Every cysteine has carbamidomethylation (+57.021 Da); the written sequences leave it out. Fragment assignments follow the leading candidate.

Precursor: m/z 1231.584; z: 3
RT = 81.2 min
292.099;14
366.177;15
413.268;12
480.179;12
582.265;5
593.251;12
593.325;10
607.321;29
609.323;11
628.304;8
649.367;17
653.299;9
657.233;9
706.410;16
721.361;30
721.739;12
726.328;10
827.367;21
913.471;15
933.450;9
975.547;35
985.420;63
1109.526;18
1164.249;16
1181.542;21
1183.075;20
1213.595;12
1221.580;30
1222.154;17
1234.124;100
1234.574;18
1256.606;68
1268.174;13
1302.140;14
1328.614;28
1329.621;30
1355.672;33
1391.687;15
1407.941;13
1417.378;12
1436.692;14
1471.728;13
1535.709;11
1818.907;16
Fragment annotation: {"607.321": "y5", "721.361": "y6 +N", "1183.075": "y21++", "1256.606": "y22++ +F", "480.179": "b4", "593.251": "b5 +I", "985.420": "b8 +TQY", "1181.542": "b10 +PV", "1328.614": "b11 +F", "1329.621": "b11 13C"}
Possible identities:
* SYNDITQYPVFPWIISDNSSESLDLSNPSTFR [uncertain]

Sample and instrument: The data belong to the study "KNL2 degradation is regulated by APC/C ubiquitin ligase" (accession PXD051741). In terms of species, the sample is from Arabidopsis thaliana. Sample conditions: extract: IgG bead affinity purification, in-gel tryptic digest. Protease used: trypsin. Measurements were performed with maXis as the instrument.